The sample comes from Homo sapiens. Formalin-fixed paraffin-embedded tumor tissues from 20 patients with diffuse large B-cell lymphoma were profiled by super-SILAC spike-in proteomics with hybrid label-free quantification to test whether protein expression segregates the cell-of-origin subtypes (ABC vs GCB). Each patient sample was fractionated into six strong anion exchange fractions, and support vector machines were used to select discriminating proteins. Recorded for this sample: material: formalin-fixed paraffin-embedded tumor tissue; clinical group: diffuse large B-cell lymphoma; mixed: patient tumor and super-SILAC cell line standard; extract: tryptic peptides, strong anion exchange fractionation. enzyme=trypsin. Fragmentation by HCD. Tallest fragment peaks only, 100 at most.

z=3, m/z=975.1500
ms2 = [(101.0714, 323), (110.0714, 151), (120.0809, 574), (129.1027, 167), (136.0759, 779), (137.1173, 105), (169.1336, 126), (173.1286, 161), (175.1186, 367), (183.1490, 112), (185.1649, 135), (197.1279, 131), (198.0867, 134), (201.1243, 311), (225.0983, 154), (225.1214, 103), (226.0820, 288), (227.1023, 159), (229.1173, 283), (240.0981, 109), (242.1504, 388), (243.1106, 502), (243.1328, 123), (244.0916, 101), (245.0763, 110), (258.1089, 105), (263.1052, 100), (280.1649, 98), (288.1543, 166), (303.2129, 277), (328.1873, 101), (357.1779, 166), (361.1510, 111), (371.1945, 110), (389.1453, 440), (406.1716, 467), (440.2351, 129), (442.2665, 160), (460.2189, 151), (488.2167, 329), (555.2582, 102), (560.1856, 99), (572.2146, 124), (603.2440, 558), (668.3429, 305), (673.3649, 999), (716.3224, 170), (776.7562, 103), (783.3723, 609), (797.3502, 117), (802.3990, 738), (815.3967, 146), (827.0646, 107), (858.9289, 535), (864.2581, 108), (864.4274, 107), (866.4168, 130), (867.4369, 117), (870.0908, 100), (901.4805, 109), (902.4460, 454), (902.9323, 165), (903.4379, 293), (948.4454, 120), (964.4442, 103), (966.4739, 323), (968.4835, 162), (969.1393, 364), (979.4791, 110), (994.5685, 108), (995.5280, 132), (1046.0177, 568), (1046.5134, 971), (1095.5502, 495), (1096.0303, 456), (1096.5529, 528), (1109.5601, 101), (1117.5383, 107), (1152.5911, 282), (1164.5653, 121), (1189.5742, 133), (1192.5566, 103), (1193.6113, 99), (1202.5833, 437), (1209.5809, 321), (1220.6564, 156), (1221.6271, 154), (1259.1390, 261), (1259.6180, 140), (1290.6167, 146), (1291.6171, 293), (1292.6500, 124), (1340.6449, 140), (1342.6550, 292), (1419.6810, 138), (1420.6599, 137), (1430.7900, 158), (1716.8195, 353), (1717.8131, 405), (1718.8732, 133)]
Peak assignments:
mz,ion
303.21,y2
673.36,y6
802.40,y7
901.48,y8
1290.62,y12
1419.68,y13
1716.82,y16
858.93,y16²⁺
902.45,y17²⁺
1046.02,y20²⁺
1095.55,y21²⁺
1209.58,y23²⁺
1259.14,y24²⁺
1340.64,y25²⁺
243.11,b2
406.17,b3
129.10,y1-H2O
225.10,b2-H2O
226.08,b2-NH3
389.15,b3-NH3
488.22,b4-NH3
603.24,b5-NH3
716.32,b6-NH3
815.40,b7-NH3
1189.57,b11-NH3
101.07,a1
969.14,precursor-NH3³⁺
173.13,internal SL-CO
201.12,internal SL
227.10,internal EP
229.12,internal DL
243.13,internal LE
288.15,internal SSL
328.19,internal VDL
357.18,internal QVE
136.08,imm(Y)
1046.51,y20²⁺ 13C
1291.62,y12 13C
1717.81,y16 13C
Top hit: QNYVDLVSSLSPSLESSSQVEPGTDRK picked at isotope +1
Estimated probability: 90%
Other contenders: n/a
Calculated monoisotopic mass: 2921.4254 Da | Backbone bonds with an ion: 13 of 26 | Protein: Enoyl-CoA delta isomerase 2 (ECI2, O75521) | Location: 109-135 | Species: Homo sapiens | Neutral mass: 2922.428 Da (M+1 peak) | Order taken from the database: Q1-N2, D5-L6, S8-L10, P12-L14, S16-Q19, P22-D25, R26-K27